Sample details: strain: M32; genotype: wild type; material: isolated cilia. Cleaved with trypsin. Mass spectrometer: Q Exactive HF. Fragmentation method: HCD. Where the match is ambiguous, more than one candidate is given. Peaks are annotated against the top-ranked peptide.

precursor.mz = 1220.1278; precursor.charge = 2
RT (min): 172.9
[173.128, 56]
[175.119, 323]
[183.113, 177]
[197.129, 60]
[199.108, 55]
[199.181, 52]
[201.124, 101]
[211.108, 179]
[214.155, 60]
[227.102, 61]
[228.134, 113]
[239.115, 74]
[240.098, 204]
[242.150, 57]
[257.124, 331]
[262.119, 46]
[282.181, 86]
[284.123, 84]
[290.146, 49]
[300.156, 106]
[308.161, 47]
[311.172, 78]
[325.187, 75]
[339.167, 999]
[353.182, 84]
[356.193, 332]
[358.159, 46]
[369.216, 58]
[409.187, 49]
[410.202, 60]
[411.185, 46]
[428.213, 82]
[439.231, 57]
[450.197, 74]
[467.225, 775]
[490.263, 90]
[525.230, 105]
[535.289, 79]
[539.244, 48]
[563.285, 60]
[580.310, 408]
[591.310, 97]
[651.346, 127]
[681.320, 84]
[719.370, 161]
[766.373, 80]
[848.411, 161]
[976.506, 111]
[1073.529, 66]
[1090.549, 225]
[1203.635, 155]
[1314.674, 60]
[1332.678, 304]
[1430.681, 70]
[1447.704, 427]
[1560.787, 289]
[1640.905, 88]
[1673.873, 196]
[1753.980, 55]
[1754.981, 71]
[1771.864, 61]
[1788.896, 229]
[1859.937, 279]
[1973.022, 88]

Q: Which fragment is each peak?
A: int. SL-CO 173.128, y(1) 175.119, a(2) 183.113, int. SL 201.124, b(2) 211.108, int. QL-CO 214.155, int. VQ 228.134, int. QL 242.150, int. QQ 257.124, y(2) 290.146, int. LAD 300.156, a(3) 311.172, b(3) 339.167, int. VQQ 356.193, int. IDE 358.159, int. QLAD 428.213, a(4) 439.231, b(4)-NH3 450.197, b(4) 467.225, y(4) 490.263, b(5)-NH3 563.285, b(5) 580.310, y(5) 591.310, b(6) 651.346, y(6) 719.370, b(7) 766.373, y(7) 848.411, y(8) 976.506, y(9)-NH3 1073.529, y(9) 1090.549, y(10) 1203.635, y(11)-H2O 1314.674, y(11) 1332.678, y(12)-NH3 1430.681, y(12) 1447.704, y(13) 1560.787, y(14) 1673.873, y(15)-NH3 1771.864, y(15) 1788.896, y(16) 1859.937, y(17) 1973.022

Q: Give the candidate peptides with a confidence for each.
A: [-17.0265]-QVQQLADLIDEINKEQTSLDR [99%]

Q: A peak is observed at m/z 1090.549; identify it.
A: m/z 1090.549 corresponds to y(9), i.e. the last 9 residues (NKEQTSLDR), charge 1+.

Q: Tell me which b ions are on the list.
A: b2, b3, b4, b5, b6 and b7.

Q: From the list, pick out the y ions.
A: y1, y2, y4, y5, y6, y7, y8, y9, y10, y11, y12, y13, y14, y15, y16 and y17.

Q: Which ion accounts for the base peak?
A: The annotation at m/z 339.167 is b(3), which stands for the first 3 residues (QVQ), charge 1+.